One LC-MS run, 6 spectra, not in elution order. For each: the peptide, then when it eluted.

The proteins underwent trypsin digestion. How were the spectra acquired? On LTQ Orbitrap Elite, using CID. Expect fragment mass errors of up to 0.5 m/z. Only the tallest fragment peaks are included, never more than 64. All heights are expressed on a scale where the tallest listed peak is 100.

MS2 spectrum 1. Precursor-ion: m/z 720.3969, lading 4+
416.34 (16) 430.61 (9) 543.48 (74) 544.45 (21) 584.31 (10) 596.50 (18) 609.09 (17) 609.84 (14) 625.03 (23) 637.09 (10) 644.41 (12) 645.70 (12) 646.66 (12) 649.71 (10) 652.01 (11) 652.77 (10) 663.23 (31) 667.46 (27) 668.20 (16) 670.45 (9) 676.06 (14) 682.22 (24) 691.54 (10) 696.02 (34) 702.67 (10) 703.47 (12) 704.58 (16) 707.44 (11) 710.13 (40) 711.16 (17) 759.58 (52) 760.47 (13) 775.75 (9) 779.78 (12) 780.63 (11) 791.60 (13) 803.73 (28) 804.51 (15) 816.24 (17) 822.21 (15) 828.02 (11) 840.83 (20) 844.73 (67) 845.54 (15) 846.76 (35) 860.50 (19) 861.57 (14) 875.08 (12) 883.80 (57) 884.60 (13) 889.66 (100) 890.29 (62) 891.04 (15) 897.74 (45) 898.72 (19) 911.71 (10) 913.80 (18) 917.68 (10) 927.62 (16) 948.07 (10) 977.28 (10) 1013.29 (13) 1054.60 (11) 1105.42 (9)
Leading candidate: VIEEAKALAEHGIVFGEPKTDIDKIR, probability 0.99
Fragment ions:
889.66 y24+++
543.48 y9++
844.73 y15++
759.58 y6 or y13++
897.74 b17++
710.13 y12++
846.76 y23+++
625.03 b12++
860.50 y7
596.50 b11++
816.24 y14++
416.34 y3
861.57 y7 isotope
1013.29 y18++
644.41 y5
1054.60 b10
1105.42 y20++
670.45 b6
Recorded at 63.7 min

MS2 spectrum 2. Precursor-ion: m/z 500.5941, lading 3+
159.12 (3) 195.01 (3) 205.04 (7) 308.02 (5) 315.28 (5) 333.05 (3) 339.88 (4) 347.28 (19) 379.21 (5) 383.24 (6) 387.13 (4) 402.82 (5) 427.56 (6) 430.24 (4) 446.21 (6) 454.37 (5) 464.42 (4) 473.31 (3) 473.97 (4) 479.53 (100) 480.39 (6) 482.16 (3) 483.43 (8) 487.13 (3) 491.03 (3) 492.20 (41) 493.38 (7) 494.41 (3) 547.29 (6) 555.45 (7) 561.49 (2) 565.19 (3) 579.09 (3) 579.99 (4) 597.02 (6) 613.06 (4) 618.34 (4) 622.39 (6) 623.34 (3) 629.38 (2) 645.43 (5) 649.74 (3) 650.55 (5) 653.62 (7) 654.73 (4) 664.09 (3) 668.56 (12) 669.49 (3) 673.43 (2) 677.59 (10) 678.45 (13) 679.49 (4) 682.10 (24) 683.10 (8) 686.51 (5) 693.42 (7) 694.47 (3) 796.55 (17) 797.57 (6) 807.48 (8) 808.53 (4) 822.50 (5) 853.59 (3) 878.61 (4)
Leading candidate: HGLALWEAKM(ox)AEK, probability 0.99
Fragment ions:
492.20 b5
682.10 y12++
347.28 y3
678.45 b6
668.56 b12-H2O++
677.59 b12++
807.48 b7
693.42 y6
493.38 b5 isotope
622.39 y5
379.21 b4
822.50 y7
679.49 b6 isotope
808.53 b7 isotope
694.47 y6 isotope
623.34 y5 isotope
159.12 W immonium
Recorded at 37.1 min

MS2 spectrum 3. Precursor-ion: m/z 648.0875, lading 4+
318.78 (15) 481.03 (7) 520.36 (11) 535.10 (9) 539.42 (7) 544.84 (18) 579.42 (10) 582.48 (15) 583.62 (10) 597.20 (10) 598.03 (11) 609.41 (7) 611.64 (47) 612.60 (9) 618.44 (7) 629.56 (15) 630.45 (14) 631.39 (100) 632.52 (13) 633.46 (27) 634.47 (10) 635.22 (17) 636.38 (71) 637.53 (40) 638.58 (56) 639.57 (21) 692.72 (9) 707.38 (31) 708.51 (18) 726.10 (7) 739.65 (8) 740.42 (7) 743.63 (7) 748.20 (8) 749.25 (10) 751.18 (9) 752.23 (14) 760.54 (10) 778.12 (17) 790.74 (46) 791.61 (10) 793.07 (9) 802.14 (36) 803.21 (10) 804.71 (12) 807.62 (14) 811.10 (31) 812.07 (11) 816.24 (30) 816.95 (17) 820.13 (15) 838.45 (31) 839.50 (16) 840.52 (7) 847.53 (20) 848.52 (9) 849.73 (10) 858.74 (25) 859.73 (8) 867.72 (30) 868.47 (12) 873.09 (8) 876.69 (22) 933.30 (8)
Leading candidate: EEEKLESHLQNLSTLMAPTYKK, probability 0.99
Fragment ions:
636.38 y5
611.64 y16+++
707.38 y6
838.45 y7
811.10 b14-H2O++
876.69 b15++
708.51 y6 isotope
839.50 y7 isotope
820.13 b14++
804.71 y14++
873.09 y15++
748.20 y13++
726.10 b12++
539.42 y4
Recorded at 60.2 min

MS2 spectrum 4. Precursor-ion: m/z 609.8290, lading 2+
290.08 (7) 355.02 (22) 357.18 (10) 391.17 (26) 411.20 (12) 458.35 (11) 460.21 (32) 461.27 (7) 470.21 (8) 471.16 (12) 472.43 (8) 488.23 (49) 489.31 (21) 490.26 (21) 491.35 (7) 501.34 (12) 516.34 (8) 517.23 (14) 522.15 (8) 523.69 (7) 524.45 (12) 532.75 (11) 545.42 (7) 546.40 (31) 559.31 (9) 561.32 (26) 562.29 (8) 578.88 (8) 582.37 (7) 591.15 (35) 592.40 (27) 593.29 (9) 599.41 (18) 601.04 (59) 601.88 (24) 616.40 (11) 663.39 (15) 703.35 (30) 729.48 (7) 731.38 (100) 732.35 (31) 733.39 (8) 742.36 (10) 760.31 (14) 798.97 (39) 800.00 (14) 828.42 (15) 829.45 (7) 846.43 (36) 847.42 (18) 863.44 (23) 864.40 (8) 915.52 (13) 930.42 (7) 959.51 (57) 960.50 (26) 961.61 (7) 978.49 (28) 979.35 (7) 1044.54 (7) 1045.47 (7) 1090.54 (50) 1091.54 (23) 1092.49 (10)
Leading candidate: KMLDK(ac)AVSER, probability 0.99
Fragment ions:
731.38 y6
601.04 precursor-H2O++
959.51 y8
1090.54 y9
488.23 b4
846.43 y7
460.21 a4
732.35 y6 isotope
561.32 y5
391.17 y3
960.50 y8 isotope
1091.54 y9 isotope
489.31 b4 isotope
490.26 y4
847.42 y7 isotope
828.42 b7
915.52 b8
471.16 b4-NH3
458.35 b8++
470.21 b4-H2O
562.29 y5 isotope
1044.54 b9
729.48 b6
491.35 y4 isotope
Recorded at 29.8 min

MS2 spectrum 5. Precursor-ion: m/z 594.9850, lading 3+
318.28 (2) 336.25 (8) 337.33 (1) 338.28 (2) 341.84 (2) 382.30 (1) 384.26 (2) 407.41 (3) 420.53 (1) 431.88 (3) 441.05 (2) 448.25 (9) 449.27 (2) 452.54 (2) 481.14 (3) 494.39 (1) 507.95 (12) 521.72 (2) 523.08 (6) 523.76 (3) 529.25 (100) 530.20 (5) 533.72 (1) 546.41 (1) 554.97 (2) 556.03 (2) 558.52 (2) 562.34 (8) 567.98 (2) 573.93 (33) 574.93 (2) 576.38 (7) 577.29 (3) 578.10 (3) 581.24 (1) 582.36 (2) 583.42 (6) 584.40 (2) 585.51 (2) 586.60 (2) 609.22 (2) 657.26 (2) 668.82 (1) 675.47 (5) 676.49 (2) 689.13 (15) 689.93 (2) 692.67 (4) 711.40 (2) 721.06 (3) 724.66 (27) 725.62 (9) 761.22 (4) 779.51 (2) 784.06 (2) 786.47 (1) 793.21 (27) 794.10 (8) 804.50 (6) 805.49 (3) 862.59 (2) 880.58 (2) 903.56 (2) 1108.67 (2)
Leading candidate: VVHASDK(ac)TVEVKPGM(ox)K, probability 0.95
Fragment ions:
529.25 y14+++
724.66 y13++
793.21 y14++
689.13 y12++
448.25 y4
562.34 y15+++
336.25 b3
576.38 y5
804.50 y7
675.47 y6
577.29 y5 isotope
805.49 y7 isotope
407.41 b4
554.97 b10++
880.58 b8
452.54 y8++
338.28 y6++
903.56 y8
449.27 y4 isotope
318.28 b3-H2O
676.49 y6 isotope
1108.67 b10
Recorded at 24.0 min

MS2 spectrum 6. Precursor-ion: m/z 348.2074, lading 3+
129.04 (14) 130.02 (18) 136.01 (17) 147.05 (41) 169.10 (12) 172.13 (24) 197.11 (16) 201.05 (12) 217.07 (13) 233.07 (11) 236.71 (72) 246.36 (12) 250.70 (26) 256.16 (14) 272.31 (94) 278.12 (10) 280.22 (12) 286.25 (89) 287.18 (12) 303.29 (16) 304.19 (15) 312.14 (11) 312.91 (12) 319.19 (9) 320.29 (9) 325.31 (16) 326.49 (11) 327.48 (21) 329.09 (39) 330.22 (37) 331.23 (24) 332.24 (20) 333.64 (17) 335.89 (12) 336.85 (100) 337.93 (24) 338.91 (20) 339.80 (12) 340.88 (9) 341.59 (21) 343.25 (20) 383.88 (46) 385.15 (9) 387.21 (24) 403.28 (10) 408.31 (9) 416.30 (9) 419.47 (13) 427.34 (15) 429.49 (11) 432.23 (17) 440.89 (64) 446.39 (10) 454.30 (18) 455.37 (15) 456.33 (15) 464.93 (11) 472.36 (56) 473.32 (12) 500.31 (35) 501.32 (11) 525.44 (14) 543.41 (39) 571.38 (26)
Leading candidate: VRMLAEPVK, probability 0.99
Fragment ions:
272.31 y5++
286.25 b5++
236.71 y4++
472.36 y8++ or y4
147.05 y1
543.41 y5
329.09 y6++
500.31 b4
250.70 b4++
571.38 b5
387.21 b3
343.25 y3
256.16 b2
501.32 b4 isotope
Recorded at 28.5 min